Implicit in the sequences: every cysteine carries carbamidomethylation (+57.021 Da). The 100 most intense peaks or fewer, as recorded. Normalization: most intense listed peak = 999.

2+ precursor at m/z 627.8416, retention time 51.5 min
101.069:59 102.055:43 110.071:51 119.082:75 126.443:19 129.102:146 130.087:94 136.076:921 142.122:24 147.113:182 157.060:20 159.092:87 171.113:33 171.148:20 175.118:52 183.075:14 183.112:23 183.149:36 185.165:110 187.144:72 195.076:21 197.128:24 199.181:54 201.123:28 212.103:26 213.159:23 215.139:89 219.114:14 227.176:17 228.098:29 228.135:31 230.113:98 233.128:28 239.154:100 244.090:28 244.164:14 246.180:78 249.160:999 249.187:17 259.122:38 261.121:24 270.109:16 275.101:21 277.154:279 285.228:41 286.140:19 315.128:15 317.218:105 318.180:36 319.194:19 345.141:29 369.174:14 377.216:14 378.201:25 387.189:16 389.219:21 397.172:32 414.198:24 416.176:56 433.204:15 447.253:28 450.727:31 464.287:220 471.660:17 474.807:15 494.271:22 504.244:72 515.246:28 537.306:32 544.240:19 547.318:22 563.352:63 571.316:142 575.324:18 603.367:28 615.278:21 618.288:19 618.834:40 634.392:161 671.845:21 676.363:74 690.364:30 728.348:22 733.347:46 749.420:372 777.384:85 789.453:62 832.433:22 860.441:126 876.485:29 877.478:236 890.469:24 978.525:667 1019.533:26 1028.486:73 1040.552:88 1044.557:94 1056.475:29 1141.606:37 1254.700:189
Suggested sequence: YLTQDAVFAVK
Match confidence: near certain
Modified residues: none; Formula: C59H91N13O17; Calculated mass: 1253.6656 Da; Precursor error: +2.4 ppm; Explained intensity: 66%; Bond coverage: 9 of 10; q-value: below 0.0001; Taxon: Sordaria macrospora
Peak identities:
101.069 immonium Q
129.102 y1-H2O
130.087 y1-NH3
136.076 immonium Y
147.113 y1
171.113 int(AV)
187.144 int(LT-CO)
197.128 int(LT-H2O)
212.103 int(TQ-H2O)
215.139 int(LT)
219.114 int(FA)
230.113 int(TQ)
244.090 int(QD)
246.180 y2
249.160 a2
277.154 b2
286.140 int(DAV)
315.128 int(QDA)
317.218 y3
318.180 int(AVF)
345.141 int(TQD)
378.201 b3
389.219 int(AVFA)
414.198 int(QDAV)
416.176 int(TQDA)
464.287 y4
537.306 y10-H2O 2+
563.352 y5
618.834 prec-H2O 2+
634.392 y6
749.420 y7
877.478 y8
978.525 y9

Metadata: The sample under study is from Sordaria macrospora. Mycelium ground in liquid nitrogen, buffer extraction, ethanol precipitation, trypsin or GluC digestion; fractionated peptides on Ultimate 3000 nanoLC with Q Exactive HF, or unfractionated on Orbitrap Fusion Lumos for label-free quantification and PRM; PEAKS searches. Experimental condition: strain: R19027 (wild type); genotype: wild type; genome: PRJNA391581; material: mycelium; time: 7 days; medium: BMM liquid medium; method: trypsin digestion, pH 8. Cleavage enzyme: trypsin.